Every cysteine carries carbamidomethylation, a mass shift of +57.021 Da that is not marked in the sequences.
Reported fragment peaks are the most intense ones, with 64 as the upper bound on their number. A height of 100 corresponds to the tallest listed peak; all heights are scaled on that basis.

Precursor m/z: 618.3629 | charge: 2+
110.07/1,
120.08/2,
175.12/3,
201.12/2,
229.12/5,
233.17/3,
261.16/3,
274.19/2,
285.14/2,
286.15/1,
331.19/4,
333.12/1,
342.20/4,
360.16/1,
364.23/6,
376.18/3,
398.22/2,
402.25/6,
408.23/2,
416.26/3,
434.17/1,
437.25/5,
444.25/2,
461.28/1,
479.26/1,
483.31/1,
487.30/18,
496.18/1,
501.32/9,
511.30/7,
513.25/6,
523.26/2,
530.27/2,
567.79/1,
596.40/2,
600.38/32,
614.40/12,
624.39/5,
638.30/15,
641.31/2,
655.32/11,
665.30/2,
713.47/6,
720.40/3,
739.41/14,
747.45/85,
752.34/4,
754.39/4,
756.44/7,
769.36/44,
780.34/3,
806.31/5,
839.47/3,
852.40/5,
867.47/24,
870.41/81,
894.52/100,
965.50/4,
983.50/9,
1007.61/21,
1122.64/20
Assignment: LDIFFIALQR
How sure: near certain
PTMs: none
Molecular formula: C60H94N14O14
Calculated monoisotopic mass: 1234.7074 Da
Mass error: +3.1 ppm
Intensity explained: 49%
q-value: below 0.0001
Protein match: Signal recognition particle subunit SRP68 (BN1205_076480, A0A0F7UWW5)
Position in protein: 551-560
Taxon: Toxoplasma gondii
Order not shown by the fragments: L8-Q9
Fragment matches: 120.08 [imm(F)]; 175.12 [y1+]; 201.12 [a2+]; 229.12 [b2+]; 233.17 [internal IF-CO]; 261.16 [internal IF]; 286.15 [y2-NH3+]; 342.20 [b3+]; 376.18 [internal DIF]; 408.23 [internal IFF]; 416.26 [y3+]; 479.26 [internal FFIA]; 487.30 [y4+]; 523.26 [internal DIFF]; 600.38 [y5+]; 747.45 [y6+]; 894.52 [y7+]; 1007.61 [y8+]; 1122.64 [y9+]

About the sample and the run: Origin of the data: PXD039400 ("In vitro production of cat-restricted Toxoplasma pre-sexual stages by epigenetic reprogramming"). Organisms in this study: Homo sapiens and Toxoplasma gondii RH. Recorded for this sample: strain: RH AP2XII-1 mAID / AP2XI-2 mAID; material: infected human foreskin fibroblast cells; genotype: AP2XII-1 and AP2XI-2 conditional double knockdown (auxin-inducible degron); treatment: indole-3-acetic acid (AP2 depletion); time: 48 h; medium: DMEM with 10% fetal bovine serum. Cleaved with trypsin. Acquired on Q Exactive HF.